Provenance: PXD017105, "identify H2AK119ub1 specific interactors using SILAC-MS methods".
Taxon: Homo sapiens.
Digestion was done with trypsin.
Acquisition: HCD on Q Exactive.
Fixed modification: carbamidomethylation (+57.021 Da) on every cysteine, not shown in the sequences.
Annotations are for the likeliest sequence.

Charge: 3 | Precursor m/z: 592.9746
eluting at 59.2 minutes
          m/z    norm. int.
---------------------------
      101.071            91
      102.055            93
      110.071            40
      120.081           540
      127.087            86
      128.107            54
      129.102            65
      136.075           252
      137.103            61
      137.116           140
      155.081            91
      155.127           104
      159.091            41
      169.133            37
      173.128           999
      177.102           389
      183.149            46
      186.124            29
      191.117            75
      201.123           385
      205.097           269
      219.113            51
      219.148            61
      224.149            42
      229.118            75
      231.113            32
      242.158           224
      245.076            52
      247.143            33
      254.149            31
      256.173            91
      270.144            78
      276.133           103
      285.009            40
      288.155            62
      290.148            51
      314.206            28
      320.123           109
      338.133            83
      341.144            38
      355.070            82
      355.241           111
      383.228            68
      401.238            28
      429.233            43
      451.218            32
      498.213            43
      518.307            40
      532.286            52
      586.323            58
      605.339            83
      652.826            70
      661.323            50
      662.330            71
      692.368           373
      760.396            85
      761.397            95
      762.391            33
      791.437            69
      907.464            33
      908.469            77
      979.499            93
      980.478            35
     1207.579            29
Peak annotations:
173.128 a2
201.123 b2
692.368 y6
136.075 Y immonium
242.158 y2
137.116 y1-H2O
355.241 y3
320.123 internal-SSY-H2O
155.127 y1
102.055 E immonium
605.339 y5
338.133 internal-SSY
270.144 b3-H2O
229.118 internal-LD
791.437 y7
383.228 b4-H2O
288.155 b3
245.076 internal-DE
429.233 internal-SLLD
224.149 y2-H2O
518.307 y4
451.218 internal-SSYL
401.238 b4
314.206 internal-SLL
Sequence: TVSLLDENNVSSYLSK[+8.0142]
Confidence in the match: secure, 99%
Also possible: none
Modified residues: a heavy SILAC label on K16
Chemical formula: C70[13C]6H125N17[15N]2O29
Calculated monoisotopic mass: 1775.9033 Da
Intensity explained: 52%
Order not shown by the fragments: T1-V2, L5-N9